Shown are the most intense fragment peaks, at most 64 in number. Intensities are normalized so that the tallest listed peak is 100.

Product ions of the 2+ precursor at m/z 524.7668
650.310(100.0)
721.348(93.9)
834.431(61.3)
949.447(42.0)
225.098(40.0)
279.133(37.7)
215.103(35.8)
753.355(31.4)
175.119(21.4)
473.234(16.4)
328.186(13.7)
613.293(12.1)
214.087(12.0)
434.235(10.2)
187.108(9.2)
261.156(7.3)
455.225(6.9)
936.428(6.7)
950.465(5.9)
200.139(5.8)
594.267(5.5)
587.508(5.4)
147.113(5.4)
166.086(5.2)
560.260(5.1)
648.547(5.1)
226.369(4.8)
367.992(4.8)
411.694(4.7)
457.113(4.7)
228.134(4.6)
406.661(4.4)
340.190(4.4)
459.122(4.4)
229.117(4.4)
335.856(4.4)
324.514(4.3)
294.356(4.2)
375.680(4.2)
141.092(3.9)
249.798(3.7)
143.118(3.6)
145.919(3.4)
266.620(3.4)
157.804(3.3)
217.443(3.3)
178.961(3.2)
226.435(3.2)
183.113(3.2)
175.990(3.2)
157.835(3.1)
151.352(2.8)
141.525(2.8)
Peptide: VDLASETASR (high, 99%)
Mods: none
Intensity explained: 50%
Cleavages seen: 5 of 9
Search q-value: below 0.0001
Precursor neutral mass: 1047.519 Da
Order not shown by the fragments: V1-D2, S5-E6, T7-S9
Ions assigned: 175.119 y1; 434.235 y4; 650.310 y6; 721.348 y7; 834.431 y8; 215.103 b2; 328.186 b3; 187.108 a2; 229.117 int DL

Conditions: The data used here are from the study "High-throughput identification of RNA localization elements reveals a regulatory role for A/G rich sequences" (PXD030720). Source organism: Mus musculus. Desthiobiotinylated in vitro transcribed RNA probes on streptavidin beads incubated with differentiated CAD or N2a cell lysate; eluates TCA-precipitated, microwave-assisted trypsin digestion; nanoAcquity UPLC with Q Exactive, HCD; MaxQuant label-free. The sample: material: RNA pull-down eluate from differentiated neuronal cell lysate; extract: desthiobiotinylated RNA affinity purification. Enzyme used for proteolysis: trypsin. Run on Q Exactive HF. Peaks come from MaxQuant's processed lists, in which most multiply charged fragments are given as 1+.